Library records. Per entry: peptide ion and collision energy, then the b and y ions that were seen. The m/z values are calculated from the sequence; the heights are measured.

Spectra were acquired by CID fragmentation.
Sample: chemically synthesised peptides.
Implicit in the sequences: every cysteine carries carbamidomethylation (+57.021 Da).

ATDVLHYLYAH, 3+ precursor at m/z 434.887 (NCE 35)
BEGIN PEAKS
156.08 / 1.00 (y1)
173.09 / 9.00 (b2)
227.11 / 1.00 (y2)
288.12 / 2.00 (b3)
319.17 / 1.00 (b6^2)
333.67 / 3.00 (y5^2)
387.19 / 3.00 (b4)
390.18 / 4.00 (y3)
402.20 / 6.00 (y6^2)
457.24 / 1.00 (b8^2)
458.74 / 17.00 (y7^2)
503.26 / 2.00 (y4)
508.27 / 13.00 (y8^2)
538.77 / 6.00 (b9^2)
565.79 / 100.00 (y9^2)
616.31 / 12.00 (y10^2)
666.32 / 3.00 (y5)
END PEAKS

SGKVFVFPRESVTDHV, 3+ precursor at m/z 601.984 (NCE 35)
BEGIN PEAKS
255.15 / 6.00 (y2)
273.16 / 8.00 (b3)
285.65 / 1.00 (y5^2)
329.16 / 1.00 (y6^2)
370.17 / 4.00 (y3)
372.22 / 24.00 (b4)
471.22 / 3.00 (y4)
509.80 / 3.00 (b9^2)
519.29 / 7.00 (b5)
520.26 / 8.00 (y9^2)
570.29 / 6.00 (y5)
574.32 / 8.00 (b10^2)
593.80 / 20.00 (y10^2)
617.83 / 1.00 (b11^2)
618.36 / 5.00 (b6)
643.33 / 16.00 (y11^2)
667.37 / 7.00 (b12^2)
716.86 / 100.00 (y12^2)
717.89 / 16.00 (b13^2)
765.43 / 5.00 (b7)
766.40 / 79.98 (y13^2)
775.40 / 41.99 (b14^2)
786.36 / 4.00 (y7)
830.45 / 4.00 (y14^2)
843.93 / 15.00 (b15^2)
1039.52 / 2.00 (y9)
END PEAKS

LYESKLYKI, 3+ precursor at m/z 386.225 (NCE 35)
BEGIN PEAKS
132.10 / 5.00 (y1)
260.20 / 4.00 (y2)
268.68 / 3.00 (y4^2)
277.15 / 13.00 (b2)
311.17 / 2.00 (b5^2)
367.71 / 5.00 (b6^2)
376.24 / 10.00 (y6^2)
406.20 / 2.00 (b3)
423.26 / 4.00 (y3)
440.76 / 47.00 (y7^2)
513.29 / 11.00 (b8^2)
522.29 / 100.00 (y8^2)
536.34 / 2.00 (y4)
621.32 / 1.00 (b5)
END PEAKS

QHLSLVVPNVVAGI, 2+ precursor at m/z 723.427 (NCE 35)
BEGIN PEAKS
260.16 / 3.00 (y3)
359.23 / 5.00 (y4)
494.78 / 4.00 (b9^2)
544.32 / 22.00 (b10^2)
572.34 / 1.00 (y6)
579.32 / 18.01 (b5)
593.85 / 31.01 (b11^2)
629.37 / 54.98 (b12^2)
657.88 / 33.01 (b13^2)
659.40 / 2.00 (y13^2)
669.39 / 100.00 (y7)
678.39 / 26.00 (b6)
768.46 / 25.00 (y8)
777.46 / 91.99 (b7)
867.53 / 3.00 (y9)
980.61 / 1.00 (y10)
988.56 / 2.00 (b9)
1087.63 / 16.00 (b10)
1186.69 / 14.00 (b11)
1257.73 / 1.00 (b12)
END PEAKS

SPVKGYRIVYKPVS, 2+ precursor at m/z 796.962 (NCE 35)
BEGIN PEAKS
284.16 / 5.00 (b3)
302.17 / 18.01 (y3)
412.26 / 5.00 (b4)
430.27 / 8.00 (y4)
469.28 / 2.00 (b5)
500.80 / 1.00 (b9^2)
582.33 / 12.00 (b10^2)
591.34 / 1.00 (y10^2)
593.33 / 6.00 (y5)
632.34 / 3.00 (b6)
646.38 / 56.98 (b11^2)
655.39 / 6.00 (y11^2)
692.40 / 8.00 (y6)
694.91 / 20.00 (b12^2)
704.92 / 5.00 (y12^2)
744.44 / 100.00 (b13^2)
753.45 / 4.00 (y13^2)
788.44 / 17.00 (b7)
901.53 / 5.00 (b8)
961.58 / 3.00 (y8)
1000.59 / 25.00 (b9)
1124.65 / 3.00 (y9)
1163.66 / 25.00 (b10)
1181.67 / 18.01 (y10)
1291.75 / 81.01 (b11)
1309.76 / 4.00 (y11)
END PEAKS

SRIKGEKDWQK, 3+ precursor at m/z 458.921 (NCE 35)
BEGIN PEAKS
147.11 / 7.41 (y1)
244.14 / 12.96 (b2)
275.17 / 3.70 (y2)
336.20 / 3.70 (b6^2)
352.69 / 7.41 (y5^2)
357.22 / 7.41 (b3)
400.24 / 33.33 (b7^2)
417.21 / 3.70 (y6^2)
445.72 / 14.82 (y7^2)
485.32 / 16.66 (b4)
509.77 / 1.85 (y8^2)
542.34 / 3.70 (b5)
550.80 / 18.52 (b9^2)
566.31 / 38.89 (y9^2)
576.28 / 16.66 (y4)
614.83 / 100.00 (b10^2)
644.36 / 1.85 (y10^2)
671.38 / 12.96 (b6)
704.37 / 3.70 (y5)
799.48 / 3.70 (b7)
914.51 / 3.70 (b8)
END PEAKS

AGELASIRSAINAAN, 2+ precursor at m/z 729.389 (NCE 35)
BEGIN PEAKS
275.14 / 2.00 (y3)
371.19 / 3.00 (b4)
389.18 / 8.00 (y4)
442.23 / 3.00 (b5)
502.26 / 7.00 (y5)
529.26 / 2.00 (b6)
535.30 / 2.00 (b11^2)
573.30 / 2.00 (y6)
592.33 / 9.00 (b12^2)
600.84 / 1.00 (y12^2)
627.84 / 45.00 (b13^2)
642.35 / 28.00 (b7)
660.33 / 4.00 (y7)
663.36 / 100.00 (b14^2)
665.36 / 2.00 (y13^2)
693.87 / 2.00 (y14^2)
798.45 / 10.00 (b8)
816.43 / 9.00 (y8)
885.48 / 4.00 (b9)
929.52 / 3.00 (y9)
956.52 / 16.00 (b10)
1016.55 / 8.00 (y10)
1069.60 / 34.01 (b11)
1087.59 / 3.00 (y11)
1183.64 / 10.00 (b12)
1254.68 / 7.00 (b13)
1325.72 / 2.00 (b14)
END PEAKS

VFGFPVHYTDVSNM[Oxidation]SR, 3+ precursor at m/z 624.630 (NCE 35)
BEGIN PEAKS
247.14 / 5.00 (b2)
304.17 / 2.00 (b3)
451.23 / 3.00 (b4)
523.23 / 2.00 (y4)
582.28 / 3.00 (b10^2)
610.26 / 4.00 (y5)
613.27 / 2.00 (y10^2)
709.33 / 1.00 (y6)
711.33 / 30.00 (y12^2)
784.86 / 6.00 (y13^2)
805.87 / 2.00 (b14^2)
813.37 / 100.00 (y14^2)
824.36 / 1.00 (y7)
886.91 / 12.00 (y15^2)
END PEAKS

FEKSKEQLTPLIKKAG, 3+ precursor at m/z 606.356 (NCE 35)
BEGIN PEAKS
258.68 / 2.56 (y5^2)
275.17 / 8.97 (y3)
277.12 / 14.10 (b2)
310.67 / 5.13 (b5^2)
315.22 / 3.85 (y6^2)
363.75 / 34.62 (y7^2)
375.20 / 1.28 (b6^2)
403.27 / 8.97 (y4)
405.21 / 3.85 (b3)
414.27 / 6.41 (y8^2)
439.22 / 2.56 (b7^2)
470.81 / 2.56 (y9^2)
492.25 / 6.41 (b4)
495.77 / 14.10 (b8^2)
516.35 / 8.97 (y5)
534.84 / 100.00 (y10^2)
546.29 / 57.71 (b9^2)
594.82 / 7.69 (b10^2)
599.36 / 5.13 (y11^2)
620.34 / 2.56 (b5)
629.43 / 8.97 (y6)
651.36 / 15.38 (b11^2)
663.41 / 3.85 (y12^2)
706.93 / 30.76 (y13^2)
707.90 / 17.94 (b12^2)
726.49 / 73.10 (y7)
749.38 / 6.41 (b6)
770.97 / 56.40 (y14^2)
771.95 / 25.63 (b13^2)
827.53 / 15.38 (y8)
835.50 / 10.25 (y15^2)
836.00 / 11.54 (b14^2)
871.51 / 1.28 (b15^2)
877.44 / 3.85 (b7)
940.62 / 3.85 (y9)
990.53 / 10.25 (b8)
1091.57 / 14.10 (b9)
END PEAKS